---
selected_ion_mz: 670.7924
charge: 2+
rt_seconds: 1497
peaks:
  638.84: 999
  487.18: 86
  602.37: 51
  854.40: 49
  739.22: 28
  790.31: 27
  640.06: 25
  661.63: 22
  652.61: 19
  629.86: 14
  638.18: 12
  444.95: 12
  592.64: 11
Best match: (+229.16)-C(+57.02)SM(+15.99)DDSAGPR, 60%
Precursor neutral mass: 1339.570 Da
Fragment ions: 487.18 is y5, 602.37 is y6, 739.22 is b4, 854.40 is b5

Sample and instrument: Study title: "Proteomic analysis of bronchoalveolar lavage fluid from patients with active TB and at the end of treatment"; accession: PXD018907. The sample material stems from Homo sapiens. The digesting enzyme was trypsin. Mass spectrometer Orbitrap Fusion Lumos, fragmentation CID. The fragment scans are low resolution (about ±0.5 m/z).